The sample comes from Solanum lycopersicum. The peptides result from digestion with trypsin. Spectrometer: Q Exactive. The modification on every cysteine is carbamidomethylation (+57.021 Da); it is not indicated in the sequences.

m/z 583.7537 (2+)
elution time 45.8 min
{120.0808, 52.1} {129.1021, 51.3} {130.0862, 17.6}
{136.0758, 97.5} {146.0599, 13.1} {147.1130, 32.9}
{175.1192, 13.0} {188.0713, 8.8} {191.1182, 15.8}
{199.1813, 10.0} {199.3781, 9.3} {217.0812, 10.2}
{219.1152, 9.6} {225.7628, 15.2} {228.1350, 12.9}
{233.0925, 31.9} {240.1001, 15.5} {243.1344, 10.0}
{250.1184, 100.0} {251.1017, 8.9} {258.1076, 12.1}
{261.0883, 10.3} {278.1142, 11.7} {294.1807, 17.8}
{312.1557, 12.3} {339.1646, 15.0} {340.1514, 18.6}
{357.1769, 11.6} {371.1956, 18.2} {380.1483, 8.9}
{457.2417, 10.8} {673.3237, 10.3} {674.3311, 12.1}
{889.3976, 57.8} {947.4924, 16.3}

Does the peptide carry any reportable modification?
No, nothing to report.

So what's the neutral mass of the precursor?
Multiplying (m/z − 1.00728) by 2 gives a neutral mass of 1165.493 Da.

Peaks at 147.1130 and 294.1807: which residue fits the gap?
The distance between the peaks is 147.0677, which fits the residue mass of phenylalanine (F), 147.0684.

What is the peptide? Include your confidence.
NYSESEYFK
Confidence: near certain
Also possible: n/a

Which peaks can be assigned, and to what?
120.0808: imm. F | 129.1021: y1-H2O | 130.0862: y1-NH3 | 136.0758: imm. Y | 147.1130: y1 | 217.0812: int(SE) | 233.0925: int(YS-H2O) | 250.1184: a2 | 251.1017: int(YS) | 261.0883: b2-NH3 | 278.1142: b2 | 294.1807: y2 | 380.1483: int(YSE) | 457.2417: y3 | 673.3237: y5 | 889.3976: y7